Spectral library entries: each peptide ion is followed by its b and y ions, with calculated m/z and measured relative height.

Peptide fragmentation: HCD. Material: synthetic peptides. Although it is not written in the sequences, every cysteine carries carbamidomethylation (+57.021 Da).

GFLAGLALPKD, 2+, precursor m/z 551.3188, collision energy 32
134.0448|0.020 (y(1))
205.0972|0.370 (b(2))
262.1397|0.100 (y(2))
318.1812|0.320 (b(3))
359.1925|1.000 (y(3))
389.2183|0.040 (b(4))
446.2398|0.030 (b(5))
472.2766|0.140 (y(4))
543.3137|0.130 (y(5))
559.3239|0.020 (b(6))
630.3610|0.040 (b(7))
656.3978|0.040 (y(6))
713.4192|0.380 (y(7))
784.4564|0.460 (y(8))
897.5404|0.160 (y(9))

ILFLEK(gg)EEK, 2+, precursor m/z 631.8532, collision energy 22
147.1128|0.080 (y(1))
227.1754|0.500 (b(2))
374.2438|0.270 (b(3))
487.3279|0.060 (b(4))
518.7691|0.490 (y(7)++)
575.3112|0.230 (y(8)++)
647.3359|0.150 (y(4))
776.3785|0.320 (y(5))
889.4625|0.430 (y(6))
1036.5310|1.000 (y(7))
1116.5935|0.060 (b(8))
1149.6150|0.080 (y(8))

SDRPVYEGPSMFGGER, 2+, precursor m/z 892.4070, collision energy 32
175.1190|0.270 (y(1))
203.0663|0.040 (b(2))
359.1674|0.460 (b(3))
555.2885|0.040 (b(5))
565.2729|0.040 (y(5))
696.3134|0.060 (y(6))
713.3270|0.040 (y(13)++)
718.3519|0.030 (b(6))
791.3776|1.000 (y(14)++)
847.3945|0.190 (b(7))
880.3982|0.080 (y(8))
904.4159|0.060 (b(8))
937.4196|0.470 (y(9))
1066.4623|0.120 (y(10))
1088.5007|0.030 (b(10))
1219.5413|0.080 (b(11))
1229.5255|0.160 (y(11))
1328.5940|0.040 (y(12))
1366.6096|0.030 (b(12))
1425.6467|0.540 (y(13))
1480.6526|0.030 (b(14))
1609.6952|0.070 (b(15))

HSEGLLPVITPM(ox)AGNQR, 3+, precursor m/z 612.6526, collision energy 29
175.1190|0.020 (y(1))
225.0982|0.040 (b(2))
319.1689|0.040 (b(6)++)
346.6609|0.030 (y(6)++)
354.1408|0.020 (b(3))
367.6952|0.340 (b(7)++)
395.1872|1.000 (y(7)++)
411.1623|0.010 (b(4))
417.2205|0.120 (y(3))
445.7111|0.210 (y(8)++)
473.7715|0.050 (b(9)++)
474.2419|0.080 (y(4))
524.2463|0.110 (b(5))
524.2953|0.080 (b(10)++)
545.2791|0.150 (y(5))
600.3137|0.050 (y(11)++)
637.3304|0.840 (b(6))
692.3145|0.080 (y(6))
734.3832|0.020 (b(7))
789.3672|0.860 (y(7))
833.4516|0.580 (b(8))
890.4149|0.230 (y(8))
946.5356|0.130 (b(9))
1003.4990|0.110 (y(9))
1047.5834|0.080 (b(10))
1102.5674|0.020 (y(10))
1199.6201|0.010 (y(11))